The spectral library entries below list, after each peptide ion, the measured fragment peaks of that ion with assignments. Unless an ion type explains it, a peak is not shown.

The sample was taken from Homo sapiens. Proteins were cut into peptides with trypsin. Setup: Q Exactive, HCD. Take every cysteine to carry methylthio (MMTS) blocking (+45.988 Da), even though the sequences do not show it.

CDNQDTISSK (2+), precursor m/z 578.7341
84.081 42 immonium K-NH3
86.097 17 immonium L/I
87.056 20 immonium N
88.039 15 immonium D
101.071 10 immonium Q
122.009 65 a1
129.102 56 y1-H2O
130.086 31 y1-NH3
147.113 56 y1
216.134 14 y2-H2O
234.145 42 y2
237.036 26 a2
243.109 12 internal NQ
265.030 33 b2
321.177 100 y3
434.261 28 y4
535.305 23 y5
650.333 44 y6
761.365 17 y7-NH3
Chance of being right: 0.99

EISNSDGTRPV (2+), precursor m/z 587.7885
84.045 6 immonium E-H2O
86.096 28 immonium L/I
112.087 5 immonium R-NH3
197.128 34 y2-H2O
202.082 17 internal SN
215.138 100 y2
243.133 5 b2
529.305 49 y5
644.336 9 y6
731.363 22 y7
932.441 31 y9
Chance of being right: 0.99